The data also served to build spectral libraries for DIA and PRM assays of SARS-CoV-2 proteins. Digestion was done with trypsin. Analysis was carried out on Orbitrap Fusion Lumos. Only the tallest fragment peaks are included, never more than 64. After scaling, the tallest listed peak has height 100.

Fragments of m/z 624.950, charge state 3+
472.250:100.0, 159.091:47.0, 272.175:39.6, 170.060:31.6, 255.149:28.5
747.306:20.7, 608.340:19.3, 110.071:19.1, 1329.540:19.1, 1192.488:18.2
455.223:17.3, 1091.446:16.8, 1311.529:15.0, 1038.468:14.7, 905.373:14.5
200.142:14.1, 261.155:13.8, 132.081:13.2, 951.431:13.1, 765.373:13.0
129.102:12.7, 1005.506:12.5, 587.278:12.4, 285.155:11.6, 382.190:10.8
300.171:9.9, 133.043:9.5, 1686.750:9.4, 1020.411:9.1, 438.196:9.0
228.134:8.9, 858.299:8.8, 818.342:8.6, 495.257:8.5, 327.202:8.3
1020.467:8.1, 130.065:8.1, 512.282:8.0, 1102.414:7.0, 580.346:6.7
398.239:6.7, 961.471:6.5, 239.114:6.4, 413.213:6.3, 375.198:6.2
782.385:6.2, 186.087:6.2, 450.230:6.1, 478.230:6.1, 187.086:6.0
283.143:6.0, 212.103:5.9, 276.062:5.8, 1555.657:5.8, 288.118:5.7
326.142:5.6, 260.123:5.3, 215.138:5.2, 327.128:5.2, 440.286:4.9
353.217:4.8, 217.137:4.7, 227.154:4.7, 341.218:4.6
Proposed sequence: WLMLHTADSAC[+57.0215]DPNNK [99%]
Intensity explained: 58% | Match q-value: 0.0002
Annotated peaks:
ion	m/z
y4	472.250
immonium W	159.091
a2	272.175
y6	747.306
immonium H	110.071
y12	1329.540
y11	1192.488
y4-NH3	455.223
y10	1091.446
y12-H2O	1311.529
y8	905.373
y2	261.155
y1-H2O	129.102
y5	587.278
int. MLH	382.190
b2	300.171
immonium C(cam)	133.043
y15	1686.750
y9	1020.411
y7	818.342
int. HT	239.114
y3	375.198
int. PN	212.103
int. C[+57.0215]D	276.062
y14-H2O	1555.657
int. TAD	288.118
int. PNN	326.142
int. DPN	327.128